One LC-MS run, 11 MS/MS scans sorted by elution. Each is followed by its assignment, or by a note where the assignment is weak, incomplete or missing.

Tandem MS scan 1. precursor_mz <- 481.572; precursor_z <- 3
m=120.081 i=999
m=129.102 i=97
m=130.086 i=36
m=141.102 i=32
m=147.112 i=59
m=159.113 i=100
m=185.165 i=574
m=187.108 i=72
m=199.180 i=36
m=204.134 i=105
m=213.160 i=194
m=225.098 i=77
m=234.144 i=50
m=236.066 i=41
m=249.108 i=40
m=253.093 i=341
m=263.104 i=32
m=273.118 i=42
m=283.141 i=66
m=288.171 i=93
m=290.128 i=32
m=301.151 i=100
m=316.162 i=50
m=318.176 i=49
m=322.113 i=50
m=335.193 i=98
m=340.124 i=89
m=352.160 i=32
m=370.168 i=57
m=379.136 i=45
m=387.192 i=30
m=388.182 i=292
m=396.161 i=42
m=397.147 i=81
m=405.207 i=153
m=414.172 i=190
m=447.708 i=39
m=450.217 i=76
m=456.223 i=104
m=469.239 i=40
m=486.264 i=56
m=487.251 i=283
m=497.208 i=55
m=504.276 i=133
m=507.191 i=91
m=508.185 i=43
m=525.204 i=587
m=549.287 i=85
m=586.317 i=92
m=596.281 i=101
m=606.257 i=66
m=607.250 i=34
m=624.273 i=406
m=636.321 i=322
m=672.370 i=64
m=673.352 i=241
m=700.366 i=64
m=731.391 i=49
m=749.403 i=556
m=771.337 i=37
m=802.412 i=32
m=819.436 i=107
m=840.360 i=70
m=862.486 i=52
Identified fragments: 120.08 is Imm-F | 129.10 is y1-H2O | 130.09 is y1-NH3 | 147.11 is y1 | 187.11 is y2-NH3 | 204.13 is y2 | 225.10 is a2 | 253.09 is b2 | 263.10 is b5++ | 273.12 is int(SGQ) | 301.15 is y3-NH3 | 316.16 is int(VFS[Dehydrated]) | 318.18 is y3 | 322.11 is b3-H2O | 340.12 is b3 | 379.14 is b4-H2O | 387.19 is y4-H2O | 388.18 is y4-NH3 | 397.15 is b4 | 405.21 is y4 | 486.26 is y5-H2O | 487.25 is y5-NH3 | 497.21 is a5 | 504.28 is y5 | 507.19 is b5-H2O | 525.20 is b5 | 586.32 is y6-NH3 | 596.28 is a6 | 606.26 is b6-H2O | 607.25 is b6-NH3 | 624.27 is b6 | 672.37 is y7 | 771.34 is b7 | 802.41 is y8-NH3 | 819.44 is y8 | 840.36 is b8
Likeliest peptide: DHSGQVFS[Dehydrated]VVSNGK
Estimated confidence: high, 90%
Protein match: Thrombospondin-1 (THBS1, P07996)

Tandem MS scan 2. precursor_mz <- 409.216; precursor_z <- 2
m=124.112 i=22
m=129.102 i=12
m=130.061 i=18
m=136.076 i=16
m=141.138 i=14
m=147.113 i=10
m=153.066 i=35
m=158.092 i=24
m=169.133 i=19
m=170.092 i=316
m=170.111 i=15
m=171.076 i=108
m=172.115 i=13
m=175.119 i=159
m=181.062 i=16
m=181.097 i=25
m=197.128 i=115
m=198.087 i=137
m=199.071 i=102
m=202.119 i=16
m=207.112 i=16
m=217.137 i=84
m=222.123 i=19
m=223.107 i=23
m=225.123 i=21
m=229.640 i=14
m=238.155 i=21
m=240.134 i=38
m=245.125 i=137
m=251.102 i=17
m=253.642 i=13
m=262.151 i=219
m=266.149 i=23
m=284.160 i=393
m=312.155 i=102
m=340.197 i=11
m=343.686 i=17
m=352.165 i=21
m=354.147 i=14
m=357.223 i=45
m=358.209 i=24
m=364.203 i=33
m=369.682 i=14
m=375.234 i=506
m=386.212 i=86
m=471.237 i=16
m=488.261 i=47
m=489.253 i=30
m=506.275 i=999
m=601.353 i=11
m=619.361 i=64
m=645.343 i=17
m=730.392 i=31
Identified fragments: 158.09 is y1-NH3 | 169.13 is int(T[Dehydrated]L-CO) | 171.08 is a2 | 175.12 is y1 | 181.06 is b2-H2O | 197.13 is int(T[Dehydrated]L) | 199.07 is b2 | 245.13 is y2-NH3 | 253.64 is y4++ | 262.15 is y2 | 284.16 is a3 | 312.16 is b3 | 357.22 is y3-H2O | 358.21 is y3-NH3 | 375.23 is y3 | 488.26 is y4-H2O | 489.25 is y4-NH3 | 506.28 is y4 | 601.35 is y5-H2O | 619.36 is y5
Likeliest peptide: DT[Dehydrated]LMISR
Estimated confidence: low, 50%
Other candidates: D[Dehydrated]TLMISR, very low, 35%
Positional isomers that this scan does not fully resolve.

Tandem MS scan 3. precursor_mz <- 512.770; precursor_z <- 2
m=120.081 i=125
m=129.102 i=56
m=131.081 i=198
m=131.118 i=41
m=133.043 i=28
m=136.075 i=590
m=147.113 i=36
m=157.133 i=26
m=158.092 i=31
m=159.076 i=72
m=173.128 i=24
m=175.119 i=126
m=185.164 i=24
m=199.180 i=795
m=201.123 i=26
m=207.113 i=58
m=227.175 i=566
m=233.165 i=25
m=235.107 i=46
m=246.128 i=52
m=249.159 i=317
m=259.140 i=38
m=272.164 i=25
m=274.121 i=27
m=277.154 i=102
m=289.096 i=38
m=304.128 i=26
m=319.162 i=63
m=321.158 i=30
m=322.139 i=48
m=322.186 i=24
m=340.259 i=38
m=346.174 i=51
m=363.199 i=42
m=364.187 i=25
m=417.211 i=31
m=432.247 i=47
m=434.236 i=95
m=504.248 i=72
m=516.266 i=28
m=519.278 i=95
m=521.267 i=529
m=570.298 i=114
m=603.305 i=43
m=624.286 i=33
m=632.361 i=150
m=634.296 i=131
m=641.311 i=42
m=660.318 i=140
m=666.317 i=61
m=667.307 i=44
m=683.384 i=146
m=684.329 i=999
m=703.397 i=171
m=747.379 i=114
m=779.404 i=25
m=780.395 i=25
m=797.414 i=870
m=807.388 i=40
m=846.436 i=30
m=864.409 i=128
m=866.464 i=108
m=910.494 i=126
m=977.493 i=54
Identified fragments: 129.10 is y1-H2O | 131.08 is a2 | 136.08 is Imm-Y | 147.11 is y1 | 159.08 is b2 | 304.13 is b3-H2O | 319.16 is y3 | 322.14 is b3 | 432.25 is y4 | 519.28 is y5 | 632.36 is y6 | 703.40 is y7 | 866.46 is y8
Likeliest peptide: SAYALSLGDK
Estimated confidence: high, 95%
Protein match: Complement C5 (C5, P01031)

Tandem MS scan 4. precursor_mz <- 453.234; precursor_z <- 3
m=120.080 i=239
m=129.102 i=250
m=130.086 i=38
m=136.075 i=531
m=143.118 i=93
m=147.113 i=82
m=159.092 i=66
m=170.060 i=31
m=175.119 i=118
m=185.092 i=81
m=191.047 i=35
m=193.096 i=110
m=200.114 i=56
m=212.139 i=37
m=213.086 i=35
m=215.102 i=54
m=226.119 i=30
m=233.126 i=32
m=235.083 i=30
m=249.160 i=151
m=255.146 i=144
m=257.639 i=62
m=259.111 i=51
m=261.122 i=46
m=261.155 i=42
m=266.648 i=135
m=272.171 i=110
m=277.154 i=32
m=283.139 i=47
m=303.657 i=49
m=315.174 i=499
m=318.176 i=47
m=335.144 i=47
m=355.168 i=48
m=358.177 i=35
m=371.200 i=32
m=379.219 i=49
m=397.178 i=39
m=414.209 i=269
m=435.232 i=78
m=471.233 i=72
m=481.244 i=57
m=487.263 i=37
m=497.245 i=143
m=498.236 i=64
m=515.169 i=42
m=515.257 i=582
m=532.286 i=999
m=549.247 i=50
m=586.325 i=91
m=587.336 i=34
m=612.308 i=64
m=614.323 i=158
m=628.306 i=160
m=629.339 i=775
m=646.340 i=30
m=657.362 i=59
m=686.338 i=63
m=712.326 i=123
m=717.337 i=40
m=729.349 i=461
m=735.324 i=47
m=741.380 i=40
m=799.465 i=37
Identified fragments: 136.08 is Imm-Y | 175.12 is y1 | 185.09 is int(DP-CO) | 200.11 is b1 | 213.09 is int(DP) | 215.10 is int(VD) | 233.13 is int(PY-CO) | 255.15 is y2-NH3 | 261.12 is int(PY) | 266.65 is y4++ | 272.17 is y2 | 315.17 is y5++ | 358.18 is int(PPY) | 397.18 is b3-NH3 | 414.21 is b3 | 435.23 is y3 | 487.26 is a4 | 497.25 is b4-H2O | 515.26 is b4 | 532.29 is y4 | 586.33 is a5 | 612.31 is y5-NH3 | 614.32 is b5 | 629.34 is y5 | 712.33 is b6-NH3 | 729.35 is b6
Likeliest peptide: [Carbamyl]-RVDTVDPPYPR
Estimated confidence: high, 90%
Protein match: Vitronectin (VTN, P04004)

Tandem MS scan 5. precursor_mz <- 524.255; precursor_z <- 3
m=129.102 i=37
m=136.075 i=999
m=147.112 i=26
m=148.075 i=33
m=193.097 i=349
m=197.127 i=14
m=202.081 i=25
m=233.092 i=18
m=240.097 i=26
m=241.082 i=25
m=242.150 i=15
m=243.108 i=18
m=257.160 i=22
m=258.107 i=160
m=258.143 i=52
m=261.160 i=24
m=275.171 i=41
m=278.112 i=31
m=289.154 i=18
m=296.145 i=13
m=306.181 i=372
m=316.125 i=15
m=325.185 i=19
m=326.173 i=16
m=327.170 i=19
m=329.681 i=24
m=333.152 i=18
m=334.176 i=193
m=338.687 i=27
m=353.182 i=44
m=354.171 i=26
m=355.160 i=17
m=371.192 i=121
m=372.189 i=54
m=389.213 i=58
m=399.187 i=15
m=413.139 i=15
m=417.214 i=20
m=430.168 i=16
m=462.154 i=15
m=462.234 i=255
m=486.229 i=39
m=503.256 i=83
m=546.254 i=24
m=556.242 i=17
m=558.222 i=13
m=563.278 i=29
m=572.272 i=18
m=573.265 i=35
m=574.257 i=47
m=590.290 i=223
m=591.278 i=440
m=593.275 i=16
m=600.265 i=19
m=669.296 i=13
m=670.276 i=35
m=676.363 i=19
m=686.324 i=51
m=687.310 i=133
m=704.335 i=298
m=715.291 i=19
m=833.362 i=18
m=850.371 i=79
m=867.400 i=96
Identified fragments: 129.10 is y1-H2O | 136.08 is Imm-Y | 147.11 is y1 | 193.10 is a1 | 202.08 is int(NS) | 240.10 is int(QE-H2O) | 242.15 is int(LQ) | 243.11 is int(NQ) | 257.16 is y2-H2O | 258.11 is int(QE) | 258.14 is y2-NH3 | 275.17 is y2 | 278.11 is int(YN) | 306.18 is a2 | 316.13 is int(NSN) | 334.18 is b2 | 353.18 is int(LQE-H2O) | 371.19 is int(LQE) | 372.19 is y3-NH3 | 389.21 is y3 | 430.17 is int(NSNN) | 462.23 is b3 | 486.23 is y4-NH3 | 503.26 is y4 | 546.25 is y9-H2O++ | 563.28 is a4 | 572.27 is y5-H2O | 573.27 is b4-H2O | 574.26 is b4-NH3 | 590.29 is y5 | 591.28 is b4 | 686.32 is y6-H2O | 687.31 is y6-NH3 | 704.34 is y6 | 850.37 is y7-NH3 | 867.40 is y7
Likeliest peptide: [Carbamidomethyl]-YLQEIYNSNNQK
Estimated confidence: moderate, 75%

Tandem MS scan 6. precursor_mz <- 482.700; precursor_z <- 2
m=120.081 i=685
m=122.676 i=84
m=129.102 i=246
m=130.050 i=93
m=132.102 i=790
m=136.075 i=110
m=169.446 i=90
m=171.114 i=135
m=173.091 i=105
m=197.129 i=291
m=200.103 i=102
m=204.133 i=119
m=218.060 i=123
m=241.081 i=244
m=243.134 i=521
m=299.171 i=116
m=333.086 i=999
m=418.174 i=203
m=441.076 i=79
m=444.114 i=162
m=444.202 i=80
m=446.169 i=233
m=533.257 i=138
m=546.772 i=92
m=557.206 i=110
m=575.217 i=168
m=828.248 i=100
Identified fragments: 132.10 is y1 | 218.06 is b2 | 243.13 is y2-H2O | 333.09 is b3 | 418.17 is a4 | 446.17 is b4 | 557.21 is b5-H2O | 575.22 is b5
Likeliest peptide: C[Carbamidomethyl]GDLEEEL
Estimated confidence: very high, 98%

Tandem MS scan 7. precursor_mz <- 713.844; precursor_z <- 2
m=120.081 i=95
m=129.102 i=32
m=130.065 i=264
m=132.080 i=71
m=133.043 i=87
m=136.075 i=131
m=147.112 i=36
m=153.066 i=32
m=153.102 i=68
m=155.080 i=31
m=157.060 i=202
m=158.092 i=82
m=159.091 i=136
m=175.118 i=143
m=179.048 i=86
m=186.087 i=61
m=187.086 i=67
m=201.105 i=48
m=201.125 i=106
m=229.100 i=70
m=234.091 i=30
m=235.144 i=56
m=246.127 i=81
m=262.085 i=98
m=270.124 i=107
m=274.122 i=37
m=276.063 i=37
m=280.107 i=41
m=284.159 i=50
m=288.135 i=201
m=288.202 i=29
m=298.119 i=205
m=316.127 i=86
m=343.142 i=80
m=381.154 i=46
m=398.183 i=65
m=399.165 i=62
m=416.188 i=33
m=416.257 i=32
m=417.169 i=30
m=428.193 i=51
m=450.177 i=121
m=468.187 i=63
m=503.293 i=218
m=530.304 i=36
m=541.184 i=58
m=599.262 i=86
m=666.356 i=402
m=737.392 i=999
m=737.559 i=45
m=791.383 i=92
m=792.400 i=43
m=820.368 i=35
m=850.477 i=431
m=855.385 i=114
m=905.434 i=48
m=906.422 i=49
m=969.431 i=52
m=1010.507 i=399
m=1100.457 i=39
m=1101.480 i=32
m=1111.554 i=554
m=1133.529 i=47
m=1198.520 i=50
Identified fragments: 133.04 is Imm-C(cam) | 136.08 is Imm-Y | 158.09 is y1-NH3 | 159.09 is Imm-W | 175.12 is y1 | 234.09 is int(TC[Carbamidomethyl]-CO) | 246.13 is int(C[Carbamidomethyl]I-CO) | 262.09 is int(TC[Carbamidomethyl]) | 274.12 is int(C[Carbamidomethyl]I) | 288.14 is a2 | 288.20 is y2 | 298.12 is b2-H2O | 316.13 is b2 | 399.17 is b3-H2O | 416.26 is y3 | 503.29 is y4 | 666.36 is y5 | 737.39 is y6 | 850.48 is y7 | 1010.51 is y8 | 1111.55 is y9
Likeliest peptide: EWTC[Carbamidomethyl]IAYSQLR
Estimated confidence: very high, 99%
Protein match: Fibronectin (FN1, P02751)

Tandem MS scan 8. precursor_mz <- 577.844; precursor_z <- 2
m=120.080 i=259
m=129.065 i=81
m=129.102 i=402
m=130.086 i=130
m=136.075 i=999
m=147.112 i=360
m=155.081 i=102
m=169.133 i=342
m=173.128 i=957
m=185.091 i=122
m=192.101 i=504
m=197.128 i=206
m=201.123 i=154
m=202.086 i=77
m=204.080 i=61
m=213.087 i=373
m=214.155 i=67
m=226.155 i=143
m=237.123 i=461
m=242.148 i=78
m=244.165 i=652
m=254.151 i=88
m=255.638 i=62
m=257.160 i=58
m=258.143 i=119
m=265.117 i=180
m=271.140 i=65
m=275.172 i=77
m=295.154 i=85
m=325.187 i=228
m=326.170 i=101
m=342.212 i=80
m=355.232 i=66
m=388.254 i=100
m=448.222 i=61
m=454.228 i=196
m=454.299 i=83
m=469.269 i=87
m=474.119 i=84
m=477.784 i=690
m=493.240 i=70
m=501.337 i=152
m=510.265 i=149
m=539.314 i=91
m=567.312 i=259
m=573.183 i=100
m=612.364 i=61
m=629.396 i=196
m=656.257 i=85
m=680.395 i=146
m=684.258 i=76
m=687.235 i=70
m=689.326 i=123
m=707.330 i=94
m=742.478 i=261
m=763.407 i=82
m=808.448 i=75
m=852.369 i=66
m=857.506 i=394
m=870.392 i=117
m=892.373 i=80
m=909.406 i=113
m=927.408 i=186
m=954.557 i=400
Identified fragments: 129.10 is y1-H2O | 130.09 is y1-NH3 | 147.11 is y1 | 173.13 is a2 | 201.12 is b2 | 257.16 is y2-H2O | 258.14 is y2-NH3 | 275.17 is y2 | 326.17 is int(LPD) | 355.23 is int(IQL) | 388.25 is y3 | 454.23 is int(PDIQ) | 469.27 is y8-NH3++ | 477.78 is y8++ | 501.34 is y4 | 567.31 is int(PDIQL) | 612.36 is y5-NH3 | 629.40 is y5 | 680.40 is int(PDIQLL) | 742.48 is y6 | 857.51 is y7 | 954.56 is y8
Likeliest peptide: SLPDIQLLQK
Estimated confidence: very high, 99%
Protein match: Multimerin-1 (MMRN1, Q13201)

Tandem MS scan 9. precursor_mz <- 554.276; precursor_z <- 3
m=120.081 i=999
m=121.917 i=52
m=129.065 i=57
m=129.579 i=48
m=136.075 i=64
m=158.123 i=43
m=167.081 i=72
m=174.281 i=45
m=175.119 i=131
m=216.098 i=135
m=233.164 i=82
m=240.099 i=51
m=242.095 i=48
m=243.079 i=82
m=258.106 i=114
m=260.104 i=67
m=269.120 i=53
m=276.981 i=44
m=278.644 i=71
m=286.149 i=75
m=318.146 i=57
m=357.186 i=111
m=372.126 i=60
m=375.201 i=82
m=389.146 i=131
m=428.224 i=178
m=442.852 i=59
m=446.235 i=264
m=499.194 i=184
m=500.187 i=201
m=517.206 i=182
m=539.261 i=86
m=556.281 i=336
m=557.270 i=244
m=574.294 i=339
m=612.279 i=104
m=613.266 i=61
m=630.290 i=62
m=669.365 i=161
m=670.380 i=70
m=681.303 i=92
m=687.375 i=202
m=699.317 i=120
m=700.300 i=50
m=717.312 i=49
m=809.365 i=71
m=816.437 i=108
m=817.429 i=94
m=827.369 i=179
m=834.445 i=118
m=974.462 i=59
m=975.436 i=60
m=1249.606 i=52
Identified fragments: no assignments
Likeliest peptide: unknown

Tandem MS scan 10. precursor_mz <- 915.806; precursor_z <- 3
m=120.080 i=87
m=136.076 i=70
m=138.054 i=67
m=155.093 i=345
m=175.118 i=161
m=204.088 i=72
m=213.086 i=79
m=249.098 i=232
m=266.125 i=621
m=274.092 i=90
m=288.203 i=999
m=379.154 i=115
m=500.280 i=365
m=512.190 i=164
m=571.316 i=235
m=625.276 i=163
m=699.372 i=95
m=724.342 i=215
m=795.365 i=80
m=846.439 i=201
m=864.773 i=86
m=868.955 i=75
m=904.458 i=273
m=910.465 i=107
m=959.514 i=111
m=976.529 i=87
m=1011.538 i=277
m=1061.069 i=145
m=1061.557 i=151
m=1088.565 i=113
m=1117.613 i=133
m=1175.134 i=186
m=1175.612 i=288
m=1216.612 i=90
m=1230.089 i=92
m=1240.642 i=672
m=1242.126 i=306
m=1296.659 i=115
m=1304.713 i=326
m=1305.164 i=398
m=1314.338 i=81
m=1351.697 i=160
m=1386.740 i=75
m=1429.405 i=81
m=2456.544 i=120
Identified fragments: no assignments
Likeliest peptide: none found

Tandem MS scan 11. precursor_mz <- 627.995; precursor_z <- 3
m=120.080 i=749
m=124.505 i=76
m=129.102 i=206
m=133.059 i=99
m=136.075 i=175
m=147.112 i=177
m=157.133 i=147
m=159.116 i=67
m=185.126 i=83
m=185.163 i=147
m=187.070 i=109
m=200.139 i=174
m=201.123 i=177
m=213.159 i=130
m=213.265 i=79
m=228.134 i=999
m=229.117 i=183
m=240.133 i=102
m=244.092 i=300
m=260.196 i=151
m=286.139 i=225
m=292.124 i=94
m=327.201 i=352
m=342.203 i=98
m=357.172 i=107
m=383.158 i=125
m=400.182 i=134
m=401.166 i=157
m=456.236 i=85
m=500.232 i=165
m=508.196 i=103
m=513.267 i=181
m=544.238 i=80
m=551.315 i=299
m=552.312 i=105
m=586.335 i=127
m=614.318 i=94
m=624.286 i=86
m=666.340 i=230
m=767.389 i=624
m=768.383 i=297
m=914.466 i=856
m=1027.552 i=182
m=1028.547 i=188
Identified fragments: 120.08 is Imm-F | 129.10 is y1-H2O | 136.08 is Imm-Y | 147.11 is y1 | 185.16 is int(LV-CO) | 187.07 is int(EG) | 200.14 is a2 | 201.12 is int(VE-CO) | 213.16 is int(LV) | 228.13 is b2 | 229.12 is int(VE) | 244.09 is int(DQ) | 260.20 is y2 | 286.14 is int(VEG) | 327.20 is b3 | 342.20 is int(LVE) | 400.18 is int(GVDQ) | 401.17 is int(EGVD) | 513.27 is b5 | 551.32 is y4 | 666.34 is y5 | 767.39 is y6 | 914.47 is y7 | 1027.55 is y8 | 1028.55 is y8 isotope
Likeliest peptide: [Carbamyl]-ALVEGVDQLFTDYQIK
Estimated confidence: high, 90%
Protein match: Complement C5 (C5, P01031)

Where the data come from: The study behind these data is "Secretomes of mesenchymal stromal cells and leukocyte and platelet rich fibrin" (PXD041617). The material is from Homo sapiens. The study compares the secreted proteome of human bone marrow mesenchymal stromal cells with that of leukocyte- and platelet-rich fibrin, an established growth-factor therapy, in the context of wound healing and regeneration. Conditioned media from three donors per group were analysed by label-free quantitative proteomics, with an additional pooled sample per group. The sample: material: L-PRF conditioned medium; extract: conditioned medium, 3 kDa ultrafiltration. For digestion, trypsin was used. Precursors were fragmented using HCD; instrument: LTQ Orbitrap Elite.